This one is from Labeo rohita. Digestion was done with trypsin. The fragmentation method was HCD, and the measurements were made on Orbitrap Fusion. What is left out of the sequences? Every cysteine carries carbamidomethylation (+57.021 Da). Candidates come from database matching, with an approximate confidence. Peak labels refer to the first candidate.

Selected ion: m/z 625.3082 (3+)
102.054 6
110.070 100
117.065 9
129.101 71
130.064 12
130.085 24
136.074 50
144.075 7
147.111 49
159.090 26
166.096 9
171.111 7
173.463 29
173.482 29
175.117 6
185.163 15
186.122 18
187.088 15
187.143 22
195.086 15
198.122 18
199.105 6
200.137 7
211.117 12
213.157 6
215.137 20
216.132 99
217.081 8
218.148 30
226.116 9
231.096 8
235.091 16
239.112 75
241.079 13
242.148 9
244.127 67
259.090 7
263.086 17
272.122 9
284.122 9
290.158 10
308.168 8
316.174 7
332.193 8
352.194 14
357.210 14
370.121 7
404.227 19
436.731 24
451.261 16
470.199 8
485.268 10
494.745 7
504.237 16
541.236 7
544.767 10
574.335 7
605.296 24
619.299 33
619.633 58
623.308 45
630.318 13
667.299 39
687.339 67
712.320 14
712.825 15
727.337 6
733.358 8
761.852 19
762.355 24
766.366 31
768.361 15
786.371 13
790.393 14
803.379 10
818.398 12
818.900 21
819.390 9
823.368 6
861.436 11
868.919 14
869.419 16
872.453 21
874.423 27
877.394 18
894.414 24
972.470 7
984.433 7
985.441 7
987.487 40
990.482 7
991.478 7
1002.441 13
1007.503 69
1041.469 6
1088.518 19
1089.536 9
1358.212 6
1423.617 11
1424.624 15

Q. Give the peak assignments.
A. y1 (147.111) | y2 (218.148) | y3 (404.227) | y5 (630.318) | y6 (687.339) | y8 (872.453) | y8(2+) (436.731) | y9 (987.487) | y10 (1088.518) | y10(2+) (544.767) | y13(2+) (712.320) | y14(2+) (761.852) | y15(2+) (818.398) | y16(2+) (868.919) | b2 (239.112) | b3 (352.194) | b4 (451.261) | b6 (623.308) | b7 (786.371) | b9 (1002.441) | y1-18 (129.101) | y1-17 (130.085) | y2-18 (200.137) | b6-18 (605.296) | b7-18 (768.361) | b9-18 (984.433) | a2 (211.117) | parent-18(3+) (619.299) | int. IV-28 (185.163) | int. GK (186.122) | int. TI-28 (187.143) | int. IV (213.157) | int. TI (215.137) | int. TD (217.081) | int. VGD (272.122) | int. GPE (284.122) | int. GPEW (470.199) | E immonium (102.054) | H immonium (110.070) | Y immonium (136.074) | W immonium (159.090) | parent-18(3+) M+1 (619.633) | y13(2+) M+1 (712.825) | y14(2+) M+1 (762.355) | y15(2+) M+1 (818.900) | y16(2+) M+1 (869.419) | b9-18 M+1 (985.441)

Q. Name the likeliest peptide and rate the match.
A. HTIVGDYTDGKGPEWAK
P(correct): 99%
Other contenders: none found

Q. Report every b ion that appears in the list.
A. b2, b3, b4, b6, b7 and b9.